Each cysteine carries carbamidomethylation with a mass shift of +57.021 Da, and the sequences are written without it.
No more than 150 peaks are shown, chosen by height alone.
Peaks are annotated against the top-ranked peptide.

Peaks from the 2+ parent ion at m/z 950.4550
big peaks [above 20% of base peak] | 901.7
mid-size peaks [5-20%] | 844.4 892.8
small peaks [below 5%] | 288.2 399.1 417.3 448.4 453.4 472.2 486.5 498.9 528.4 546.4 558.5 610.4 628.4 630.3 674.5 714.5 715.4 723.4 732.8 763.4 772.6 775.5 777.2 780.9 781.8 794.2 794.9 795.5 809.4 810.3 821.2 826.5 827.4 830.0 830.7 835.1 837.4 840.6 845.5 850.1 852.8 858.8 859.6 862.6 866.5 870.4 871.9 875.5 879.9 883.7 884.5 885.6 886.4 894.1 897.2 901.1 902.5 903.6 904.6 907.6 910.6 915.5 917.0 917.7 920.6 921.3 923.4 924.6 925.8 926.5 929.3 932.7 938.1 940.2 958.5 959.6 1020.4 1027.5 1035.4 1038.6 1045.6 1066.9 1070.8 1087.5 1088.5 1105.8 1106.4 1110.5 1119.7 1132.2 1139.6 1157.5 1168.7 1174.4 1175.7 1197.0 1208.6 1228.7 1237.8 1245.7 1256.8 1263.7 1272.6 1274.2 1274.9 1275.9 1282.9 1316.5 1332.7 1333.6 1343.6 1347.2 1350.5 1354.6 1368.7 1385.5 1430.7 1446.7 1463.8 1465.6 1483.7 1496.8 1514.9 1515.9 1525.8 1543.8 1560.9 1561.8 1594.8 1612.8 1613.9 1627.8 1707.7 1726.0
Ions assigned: y13-98^2+ at 723.4, y13^2+ at 772.6, y14-98^2+ at 780.9, y7-18 at 844.4, precursor-98^2+ at 901.7
Peptide call: LKDLSAS(ph)QDSTKEELR (0.40); else LKDLS(ph)ASQDSTKEELR (0.30); else LKDLSASQDS(ph)TKEELR (0.20)
Same sequence; the site is what is uncertain.
Measured neutral mass: 1898.895 Da

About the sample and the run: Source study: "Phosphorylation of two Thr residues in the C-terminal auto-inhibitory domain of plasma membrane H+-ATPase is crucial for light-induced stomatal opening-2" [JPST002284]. This one is from Arabidopsis thaliana. Phosphoproteome analysis of Arabidopsis guard cell protoplasts from wild type and phot1-5 phot2-1 mutant, kept under red light with or without a blue light pulse. The aim is to find which H+-ATPase sites are phosphorylated in response to blue light in a phototropin-dependent way. Sample conditions: material: guard cell protoplasts; extract: phosphopeptide enrichment (HAMMOC titania). Digest: trypsin. The spectra were recorded on LTQ Orbitrap. The fragment scans are low resolution (about ±0.5 m/z).